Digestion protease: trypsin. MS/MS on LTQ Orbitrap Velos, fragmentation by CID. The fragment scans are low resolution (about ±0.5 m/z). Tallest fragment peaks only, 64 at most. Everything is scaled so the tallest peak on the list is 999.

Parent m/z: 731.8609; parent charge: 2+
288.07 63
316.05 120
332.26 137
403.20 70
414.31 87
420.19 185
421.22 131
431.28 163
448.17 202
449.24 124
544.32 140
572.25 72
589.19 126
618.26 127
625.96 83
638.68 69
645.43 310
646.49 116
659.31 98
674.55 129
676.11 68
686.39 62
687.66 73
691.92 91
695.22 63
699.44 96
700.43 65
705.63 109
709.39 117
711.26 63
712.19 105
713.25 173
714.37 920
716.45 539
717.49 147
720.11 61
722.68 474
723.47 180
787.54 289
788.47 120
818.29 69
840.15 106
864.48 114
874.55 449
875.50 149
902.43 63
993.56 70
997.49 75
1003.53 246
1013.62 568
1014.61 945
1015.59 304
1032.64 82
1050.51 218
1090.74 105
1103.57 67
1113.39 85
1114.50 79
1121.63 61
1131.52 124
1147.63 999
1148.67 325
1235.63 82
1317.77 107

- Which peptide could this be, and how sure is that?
  WEGSESAATLVNAK (prob. 99%)

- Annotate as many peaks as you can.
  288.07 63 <a_2>
316.05 120 <b_2>
332.26 137 <y_3>
403.20 70 <n/a>
414.31 87 <y_4-NH3>
420.19 185 <n/a>
421.22 131 <n/a>
431.28 163 <y_4>
448.17 202 <n/a>
449.24 124 <n/a>
544.32 140 <y_5>
572.25 72 <b_5-NH3>
589.19 126 <b_5>
618.26 127 <n/a>
625.96 83 <n/a>
638.68 69 <n/a>
645.43 310 <y_6>
646.49 116 <y_6 isotope>
659.31 98 <n/a>
674.55 129 <n/a>
676.11 68 <n/a>
686.39 62 <n/a>
687.66 73 <n/a>
691.92 91 <n/a>
695.22 63 <n/a>
699.44 96 <y_7-NH3>
700.43 65 <n/a>
705.63 109 <n/a>
709.39 117 <n/a>
711.26 63 <n/a>
712.19 105 <n/a>
713.25 173 <n/a>
714.37 920 <n/a>
716.45 539 <y_7>
717.49 147 <y_7 isotope>
720.11 61 <n/a>
722.68 474 <parent-H2O^2+>
723.47 180 <n/a>
787.54 289 <y_8>
788.47 120 <y_8 isotope>
818.29 69 <b_8>
840.15 106 <n/a>
864.48 114 <n/a>
874.55 449 <y_9>
875.50 149 <y_9 isotope>
902.43 63 <b_9-NH3>
993.56 70 <n/a>
997.49 75 <n/a>
1003.53 246 <y_10>
1013.62 568 <n/a>
1014.61 945 <n/a>
1015.59 304 <n/a>
1032.64 82 <b_10>
1050.51 218 <n/a>
1090.74 105 <y_11>
1103.57 67 <a_11>
1113.39 85 <n/a>
1114.50 79 <n/a>
1121.63 61 <n/a>
1131.52 124 <b_11>
1147.63 999 <y_12>
1148.67 325 <y_12 isotope>
1235.63 82 <n/a>
1317.77 107 <n/a>

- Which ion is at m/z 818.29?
  m/z 818.29 is b_8: the first 8 residues (WEGSESAA), charge 1+.